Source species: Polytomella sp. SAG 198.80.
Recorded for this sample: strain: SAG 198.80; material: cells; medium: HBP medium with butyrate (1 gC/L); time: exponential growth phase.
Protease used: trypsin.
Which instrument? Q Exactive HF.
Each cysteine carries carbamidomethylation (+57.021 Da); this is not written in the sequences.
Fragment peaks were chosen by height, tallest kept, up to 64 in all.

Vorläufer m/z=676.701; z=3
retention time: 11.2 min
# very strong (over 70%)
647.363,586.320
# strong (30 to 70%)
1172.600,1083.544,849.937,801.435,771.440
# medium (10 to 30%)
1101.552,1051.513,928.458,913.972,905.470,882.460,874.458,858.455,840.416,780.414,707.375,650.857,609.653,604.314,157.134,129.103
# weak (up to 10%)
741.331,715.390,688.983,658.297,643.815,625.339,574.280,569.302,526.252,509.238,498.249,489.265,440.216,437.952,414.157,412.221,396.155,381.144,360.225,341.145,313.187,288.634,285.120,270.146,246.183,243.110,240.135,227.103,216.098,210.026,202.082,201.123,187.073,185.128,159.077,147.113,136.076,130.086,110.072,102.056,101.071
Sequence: ALQNSTLKAW[+15.9949]QGKPENVK (75%) / something unlisted (25%)
Precursor neutral mass: 2027.081 Da
What each peak is:
147.113 → y1
246.183 → y2
360.225 → y3
489.265 → y4
586.320 → y5
771.440 → y7
1101.552 → y9
1172.600 → y10
650.857 → y11²⁺
801.435 → y14²⁺
858.455 → y15²⁺
185.128 → b2
313.187 → b3
129.103 → y1-H2O
130.086 → y1-NH3
569.302 → y5-NH3
882.460 → y8-NH3
1083.544 → y9-H2O
849.937 → y15-NH3²⁺
913.972 → y16-NH3²⁺
157.134 → a2
202.082 → int NS
227.103 → int PE
243.110 → int QN
341.145 → int PEN
412.221 → int GKPE
440.216 → int PENV
101.071 → imm Q
102.056 → imm E